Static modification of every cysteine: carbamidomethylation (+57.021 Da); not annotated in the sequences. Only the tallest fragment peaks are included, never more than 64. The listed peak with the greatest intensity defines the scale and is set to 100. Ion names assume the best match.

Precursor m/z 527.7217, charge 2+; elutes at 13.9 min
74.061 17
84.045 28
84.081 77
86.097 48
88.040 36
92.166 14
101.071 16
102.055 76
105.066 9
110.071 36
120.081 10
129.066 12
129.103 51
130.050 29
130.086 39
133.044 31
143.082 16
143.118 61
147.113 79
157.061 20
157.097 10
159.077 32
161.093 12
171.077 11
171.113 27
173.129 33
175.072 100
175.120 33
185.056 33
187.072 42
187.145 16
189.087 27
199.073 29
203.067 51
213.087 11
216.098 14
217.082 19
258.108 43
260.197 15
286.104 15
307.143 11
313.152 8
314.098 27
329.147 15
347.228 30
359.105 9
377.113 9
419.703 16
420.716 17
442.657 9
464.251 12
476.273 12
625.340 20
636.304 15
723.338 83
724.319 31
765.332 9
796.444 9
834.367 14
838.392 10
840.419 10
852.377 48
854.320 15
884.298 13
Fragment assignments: 147.113: y1, 260.197: y2, 347.228: y3, 476.273: y4, 636.304: y5, 723.338: y6, 852.377: y7, 203.067: b2, 129.103: y1-H2O, 130.086: y1-NH3, 834.367: y7-H2O, 185.056: b2-H2O, 314.098: b3-H2O, 88.040: a1, 175.072: a2, 359.105: int. ESC-H2O, 377.113: int. ESC, 84.045: immonium E-H2O, 84.081: immonium K-NH3, 86.097: immonium L/I, 102.055: immonium E, 133.044: immonium C(cam)
Possible peptides:
1) DSESCESLK (confidence 99%)
Modifications: only the fixed ones | Molecular formula: C40H67N11O20S | Theoretical neutral mass: 1053.4285 Da | Error: +0.4 ppm | Bonds covered: 7 of 8 | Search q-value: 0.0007 | From protein: Phospholipid phosphatase-related protein type 4 (Plppr4, Q7TME0) | Location: 672-680 | Organism: Mus musculus | Precursor neutral mass: 1053.429 Da | Residues the ladder does not order: D1-S2

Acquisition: Source species: Mus musculus. Whole mouse brain lysed in SDC, reduced/alkylated, trypsin digested, HLB-SPE cleanup; Easy-nLC 1000 with 7 cm C18-AQ column, 12 or 120 min gradients, Q Exactive positive mode, top-15 DDA HCD. The sample: material: brain tryptic digest; dose: 100 ng peptide injected. The proteins underwent trypsin digestion. Spectra were acquired by HCD fragmentation; the instrument was Q Exactive.